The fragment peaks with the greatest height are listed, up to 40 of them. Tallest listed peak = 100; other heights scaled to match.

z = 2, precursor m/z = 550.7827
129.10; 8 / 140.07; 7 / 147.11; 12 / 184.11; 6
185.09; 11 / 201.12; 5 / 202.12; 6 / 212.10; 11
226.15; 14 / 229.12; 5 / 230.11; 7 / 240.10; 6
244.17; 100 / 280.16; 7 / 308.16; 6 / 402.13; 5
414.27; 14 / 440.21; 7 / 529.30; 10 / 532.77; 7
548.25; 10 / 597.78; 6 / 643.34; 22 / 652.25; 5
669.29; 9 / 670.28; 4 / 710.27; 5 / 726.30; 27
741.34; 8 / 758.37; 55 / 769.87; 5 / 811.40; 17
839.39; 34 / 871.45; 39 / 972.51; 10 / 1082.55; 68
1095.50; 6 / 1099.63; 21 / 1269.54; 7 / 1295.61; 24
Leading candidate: QTLDNDGLPK, 99%
Chemical formula: C46H77N13O18 | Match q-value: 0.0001 | Protein match: Charged multivesicular body protein 7 isoform X1 (LOC113492259, A0A7E5VB27) | Location: 139-148 | Organism: Trichoplusia ni | Observed mass: 1099.551 Da | Order taken from the database: G7-L8
Assignments: y1 147.11, y2 244.17, y4 414.27, y5 529.30, y6 643.34, y7 758.37, y8 871.45, y9 972.51, b2 230.11, y1-H2O 129.10, y2-H2O 226.15, y7-NH3 741.34, b2-H2O 212.10, b4-H2O 440.21, b6-H2O 669.29, b7-H2O 726.30, b8-H2O 839.39, a2 202.12, internal LD-CO 201.12, internal LD 229.12, internal DNDG 402.13

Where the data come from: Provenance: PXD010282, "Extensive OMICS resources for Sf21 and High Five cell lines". Species in the dataset: Spodoptera frugiperda and Trichoplusia ni. Experimental condition: strain: High Five; material: cells; extract: tryptic peptides, high pH reversed-phase prefractionated; method: MaxQuant Andromeda peak list, HCD FTMS. The digest was prepared with trypsin. Note that fragments of known charge are reported as if singly charged.